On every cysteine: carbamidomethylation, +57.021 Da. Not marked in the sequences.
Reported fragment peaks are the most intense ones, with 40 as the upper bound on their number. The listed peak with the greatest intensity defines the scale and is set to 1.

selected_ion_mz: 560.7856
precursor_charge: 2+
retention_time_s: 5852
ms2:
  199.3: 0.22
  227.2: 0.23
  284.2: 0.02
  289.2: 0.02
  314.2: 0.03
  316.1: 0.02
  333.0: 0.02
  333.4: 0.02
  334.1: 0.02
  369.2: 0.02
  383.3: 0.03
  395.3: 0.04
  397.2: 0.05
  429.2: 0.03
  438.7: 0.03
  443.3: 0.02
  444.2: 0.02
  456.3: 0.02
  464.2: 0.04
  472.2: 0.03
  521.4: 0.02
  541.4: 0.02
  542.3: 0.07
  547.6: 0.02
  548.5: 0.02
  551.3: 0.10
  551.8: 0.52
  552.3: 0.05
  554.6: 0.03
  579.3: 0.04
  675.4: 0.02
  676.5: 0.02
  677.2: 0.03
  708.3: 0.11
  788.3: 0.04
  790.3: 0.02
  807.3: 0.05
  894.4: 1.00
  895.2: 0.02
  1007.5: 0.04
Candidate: LLSVEDMWK
Est. probability: 99%
Modified residues: none
Elemental formula: C51H81N11O15S
Explained intensity: 78%
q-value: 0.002
Species: Prymnesium parvum
Order not shown by the fragments: W8-K9
Assignments: 894.4 y7+, 551.8 prec-H2O++, 227.2 b2+, 199.3 a2+, 708.3 y5+, 542.3 b5+, 807.3 y6+, 1007.5 y8+, 788.3 b7+, 395.3 b4-H2O+, 579.3 y4+, 464.2 y3+, 314.2 b3+, 333.0 y2+, 895.2 y7+ isotope, 790.3 y6-NH3+

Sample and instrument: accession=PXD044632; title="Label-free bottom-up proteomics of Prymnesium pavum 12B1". The sample was prepared from Prymnesium parvum. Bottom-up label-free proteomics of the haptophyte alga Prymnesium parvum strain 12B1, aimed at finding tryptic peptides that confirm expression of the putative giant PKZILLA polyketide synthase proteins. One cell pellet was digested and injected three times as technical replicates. Recorded for this sample: strain: 12B1; material: lyophilized cell pellet; extract: tryptic peptides (urea/SDS lysate). Digestion was done with trypsin. The measurements used Orbitrap Fusion as the mass spectrometer and CID for fragmentation. Fragment masses are of low resolution, good to about 0.5 m/z.